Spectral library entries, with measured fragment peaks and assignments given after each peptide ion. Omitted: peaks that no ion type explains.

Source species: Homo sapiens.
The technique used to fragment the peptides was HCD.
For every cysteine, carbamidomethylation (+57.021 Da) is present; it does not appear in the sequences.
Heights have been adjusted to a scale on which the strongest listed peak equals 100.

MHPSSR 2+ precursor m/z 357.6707
110.071 14 immonium H
157.097 1 internal PS-CO
158.092 1 y1-NH3
175.119 5 y1
185.092 1 internal PS
223.621 2 y4++
241.111 13 a2
245.124 2 y2-NH3
262.150 1 y2
269.106 44 b2
283.145 2 y5-H2O++
292.150 7 y5++
332.155 2 y3-NH3
349.184 2 y3
428.224 7 y4-H2O
429.208 7 y4-NH3
446.234 100 y4
583.293 4 y5
Confidence: almost certain

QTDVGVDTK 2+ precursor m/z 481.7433
129.103 52 y1-H2O
130.086 13 y1-NH3
147.113 21 y1
212.103 4 b2-H2O
213.086 10 b2-NH3
230.149 10 y2-H2O
248.161 77 y2
272.124 5 internal DVG
327.130 5 b3-H2O
328.114 3 b3-NH3
345.177 5 y3-H2O
363.188 27 y3
426.198 5 b4-H2O
427.182 5 b4-NH3
462.255 5 y4
472.739 38 p-H2O++
519.278 100 y5
618.344 16 y6
697.318 34 b7-H2O
733.370 21 y7
Confidence: almost certain